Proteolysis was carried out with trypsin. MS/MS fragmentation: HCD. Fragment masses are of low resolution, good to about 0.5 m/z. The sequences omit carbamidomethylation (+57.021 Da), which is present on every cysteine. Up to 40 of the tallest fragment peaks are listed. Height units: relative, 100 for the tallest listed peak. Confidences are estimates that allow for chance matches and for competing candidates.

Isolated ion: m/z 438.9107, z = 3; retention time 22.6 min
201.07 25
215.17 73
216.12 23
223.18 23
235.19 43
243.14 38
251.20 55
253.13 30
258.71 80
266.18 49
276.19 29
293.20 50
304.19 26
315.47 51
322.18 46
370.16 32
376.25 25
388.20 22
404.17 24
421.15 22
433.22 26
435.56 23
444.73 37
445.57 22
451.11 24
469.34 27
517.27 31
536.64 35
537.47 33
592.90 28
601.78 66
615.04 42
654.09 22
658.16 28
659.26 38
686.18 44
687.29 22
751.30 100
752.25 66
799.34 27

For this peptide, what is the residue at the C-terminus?
K = lysine.

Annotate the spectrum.
388.20: y(3) +QLK
517.27: y(4) +E
654.09: y(5) +H
751.30: y(6) +P
376.25: y(6)++
251.20: y(6)+++
444.73: y(7)++ +H
536.64: y(9)++ +AL
601.78: y(10)++ +E
243.14: b(2) +LE
370.16: y(3)-H2O
215.17: a(2)
433.22: precursor-H2O+++

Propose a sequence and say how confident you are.
LEALHPHEQLK [secure, 99%]

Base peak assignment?
That peak, m/z 751.30, is y(6): the last 6 residues (PHEQLK), charge 1+.

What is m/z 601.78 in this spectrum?
The peak at m/z 601.78 is the ion y(10)++, which here means the last 10 residues (EALHPHEQLK), charge 2+.

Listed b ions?
b2.